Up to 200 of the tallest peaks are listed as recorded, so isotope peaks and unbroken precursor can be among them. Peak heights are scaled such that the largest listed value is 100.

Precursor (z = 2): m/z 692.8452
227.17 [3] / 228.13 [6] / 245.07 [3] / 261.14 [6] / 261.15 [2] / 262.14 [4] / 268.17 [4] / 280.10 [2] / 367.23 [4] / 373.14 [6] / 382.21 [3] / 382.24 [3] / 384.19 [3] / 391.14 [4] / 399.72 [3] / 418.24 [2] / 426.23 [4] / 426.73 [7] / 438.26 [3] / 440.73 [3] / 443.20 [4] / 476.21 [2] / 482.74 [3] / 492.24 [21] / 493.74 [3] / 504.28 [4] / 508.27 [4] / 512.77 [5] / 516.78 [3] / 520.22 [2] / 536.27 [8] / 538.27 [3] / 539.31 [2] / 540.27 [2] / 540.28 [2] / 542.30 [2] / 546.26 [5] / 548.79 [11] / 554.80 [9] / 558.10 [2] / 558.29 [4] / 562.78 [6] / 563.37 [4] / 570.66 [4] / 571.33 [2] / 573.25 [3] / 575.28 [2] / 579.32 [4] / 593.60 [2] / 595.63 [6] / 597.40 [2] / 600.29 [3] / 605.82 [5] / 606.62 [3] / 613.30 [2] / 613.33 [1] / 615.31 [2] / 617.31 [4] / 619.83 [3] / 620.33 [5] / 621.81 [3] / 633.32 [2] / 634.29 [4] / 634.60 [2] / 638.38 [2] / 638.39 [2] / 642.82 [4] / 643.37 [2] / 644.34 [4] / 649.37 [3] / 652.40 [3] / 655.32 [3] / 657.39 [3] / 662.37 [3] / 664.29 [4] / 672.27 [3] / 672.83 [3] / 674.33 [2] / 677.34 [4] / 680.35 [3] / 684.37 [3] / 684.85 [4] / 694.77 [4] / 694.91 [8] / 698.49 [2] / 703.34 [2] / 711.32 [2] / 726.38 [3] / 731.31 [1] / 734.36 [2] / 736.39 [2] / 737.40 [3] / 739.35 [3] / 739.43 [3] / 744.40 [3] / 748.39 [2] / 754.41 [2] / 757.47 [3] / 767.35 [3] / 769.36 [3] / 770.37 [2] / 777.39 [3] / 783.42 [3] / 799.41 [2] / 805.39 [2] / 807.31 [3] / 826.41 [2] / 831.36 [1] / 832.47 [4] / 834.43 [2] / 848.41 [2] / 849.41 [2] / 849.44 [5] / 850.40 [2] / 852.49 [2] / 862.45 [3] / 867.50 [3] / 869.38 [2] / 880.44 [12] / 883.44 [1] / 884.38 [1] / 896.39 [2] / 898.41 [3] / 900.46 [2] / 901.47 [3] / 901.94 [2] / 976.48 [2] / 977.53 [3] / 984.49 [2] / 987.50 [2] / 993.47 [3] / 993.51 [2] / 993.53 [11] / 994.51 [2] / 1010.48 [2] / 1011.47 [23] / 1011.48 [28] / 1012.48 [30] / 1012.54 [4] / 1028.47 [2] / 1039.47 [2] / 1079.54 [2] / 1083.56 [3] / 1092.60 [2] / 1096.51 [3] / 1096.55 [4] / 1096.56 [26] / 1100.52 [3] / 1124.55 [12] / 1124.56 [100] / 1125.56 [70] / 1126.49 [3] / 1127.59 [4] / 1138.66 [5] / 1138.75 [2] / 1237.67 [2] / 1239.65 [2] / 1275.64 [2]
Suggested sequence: MIGPHPTGGYILE
Estimated probability: 0.60
Observed mass: 1383.676 Da
Annotation: 1096.56 is a11+, 1011.47 is b10+, 1124.55 is b11+, 536.27 is b5+, 261.14 is y2+, 562.78 is b11++, 849.44 is y8+, 508.27 is a5+, 493.74 is y9++, 1083.56 is y10+, 993.47 is b10-H2O+, 848.41 is b9+, 633.32 is b6+, 615.31 is b6-H2O+, 849.41 is b9+ iso1, 734.36 is b7+

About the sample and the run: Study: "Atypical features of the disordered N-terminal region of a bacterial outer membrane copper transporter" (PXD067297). Derived from Caulobacter vibrioides NA1000. Sample conditions: strain: NA1000; medium: PYE. Protease: trypsin. Data were collected on timsTOF Pro.